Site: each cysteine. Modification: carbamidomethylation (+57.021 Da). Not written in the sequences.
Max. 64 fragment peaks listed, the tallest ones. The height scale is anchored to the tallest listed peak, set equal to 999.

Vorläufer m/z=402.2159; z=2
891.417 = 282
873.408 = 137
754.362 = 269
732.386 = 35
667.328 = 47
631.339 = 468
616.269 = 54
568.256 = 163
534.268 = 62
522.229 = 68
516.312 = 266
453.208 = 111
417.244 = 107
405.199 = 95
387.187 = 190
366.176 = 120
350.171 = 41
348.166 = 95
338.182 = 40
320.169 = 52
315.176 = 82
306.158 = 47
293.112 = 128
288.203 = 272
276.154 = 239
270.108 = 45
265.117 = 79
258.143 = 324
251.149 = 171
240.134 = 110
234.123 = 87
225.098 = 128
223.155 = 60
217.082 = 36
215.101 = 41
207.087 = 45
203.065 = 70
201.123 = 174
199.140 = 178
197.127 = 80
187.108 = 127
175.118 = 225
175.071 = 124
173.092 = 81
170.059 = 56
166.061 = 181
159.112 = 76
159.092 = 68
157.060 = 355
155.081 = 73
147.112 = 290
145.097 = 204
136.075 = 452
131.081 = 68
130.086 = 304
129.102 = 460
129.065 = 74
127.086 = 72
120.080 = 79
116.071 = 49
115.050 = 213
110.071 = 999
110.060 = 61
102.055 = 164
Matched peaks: 102.055 (imm. E) | 145.097 (a2) | 155.081 (b2-H2O) | 173.092 (b2) | 175.118 (y1) | 270.108 (b3-H2O) | 288.203 (y2) | 387.187 (b4) | 417.244 (y3) | 516.312 (y4) | 631.339 (y5) | 732.386 (y6)
Best hit: ATDVELR
Estimated confidence: 99%
Other candidates: n/a
Mods: none
Formula: C33H58N10O13
Precursor error: -1.5 ppm
Bonds covered: 6 of 6
Protein match: HTH OST-type domain-containing protein (HMPREF9195_00190, A0AA87NU28)
Residues: 318-324

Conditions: The sample: material: cell pellet. Cleavage enzyme: trypsin. Which instrument? Q Exactive.